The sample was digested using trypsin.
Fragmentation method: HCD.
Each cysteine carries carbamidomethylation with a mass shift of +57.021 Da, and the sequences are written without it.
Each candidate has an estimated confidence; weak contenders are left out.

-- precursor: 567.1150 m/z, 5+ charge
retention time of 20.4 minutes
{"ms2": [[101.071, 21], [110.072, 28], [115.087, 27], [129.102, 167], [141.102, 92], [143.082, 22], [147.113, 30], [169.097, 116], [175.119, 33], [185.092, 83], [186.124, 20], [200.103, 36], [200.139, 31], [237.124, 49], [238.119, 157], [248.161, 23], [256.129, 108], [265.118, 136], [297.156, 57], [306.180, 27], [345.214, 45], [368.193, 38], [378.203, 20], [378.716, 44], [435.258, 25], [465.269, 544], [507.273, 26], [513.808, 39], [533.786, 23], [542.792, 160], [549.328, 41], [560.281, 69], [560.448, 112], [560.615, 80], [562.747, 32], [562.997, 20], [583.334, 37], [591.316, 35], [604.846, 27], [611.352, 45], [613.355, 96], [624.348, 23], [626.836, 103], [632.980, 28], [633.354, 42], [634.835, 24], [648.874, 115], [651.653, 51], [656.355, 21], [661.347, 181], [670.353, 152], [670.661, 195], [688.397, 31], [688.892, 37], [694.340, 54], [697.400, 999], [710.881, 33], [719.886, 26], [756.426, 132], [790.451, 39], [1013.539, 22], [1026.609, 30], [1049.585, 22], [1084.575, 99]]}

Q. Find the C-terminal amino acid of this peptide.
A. Lysine, i.e. K.

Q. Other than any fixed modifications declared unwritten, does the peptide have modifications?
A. None.

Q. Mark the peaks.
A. 101.07 [immonium Q]; 115.09 [internal AA-CO]; 129.10 [y1-H2O]; 141.10 [internal AP-CO]; 143.08 [internal AA]; 147.11 [y1]; 169.10 [internal AP]; 200.10 [internal AQ]; 200.14 [b2]; 238.12 [internal PAS-H2O]; 248.16 [y2]; 256.13 [internal PAS]; 297.16 [b3-H2O]; 345.21 [y3]; 368.19 [internal PAQA]; 465.27 [y13+++]; 507.27 [b10++]; 513.81 [y9++]; 533.79 [b11-H2O++]; 542.79 [b11++]; 549.33 [y10++]; 583.33 [y17+++]; 591.32 [b12++]; 604.85 [y11-NH3++]; 613.36 [y11++]; 626.84 [b13++]; 648.87 [y12++]; 661.35 [b14-H2O++]; 670.35 [b14++]; 688.40 [y13-H2O++]; 688.89 [y13-NH3++]; 697.40 [y13++]; 710.88 [b15-H2O++]; 719.89 [b15++]; 790.45 [y15++]; 1013.54 [b10]; 1026.61 [y9]; 1084.58 [b11]

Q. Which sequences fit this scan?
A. AKDQTKAQAAAPASVPAQAPKRTQAPTK (prob. 0.99)

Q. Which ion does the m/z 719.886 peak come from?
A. Peak m/z 719.886 -> b15++: the first 15 residues (AKDQTKAQAAAPASV), charge 2+.

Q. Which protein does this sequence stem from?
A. Large ribosomal subunit protein eL29 (RPL29, P47914), residues 129 to 156.

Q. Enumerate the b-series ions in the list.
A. b2, b10, b11, b12, b13, b14 and b15.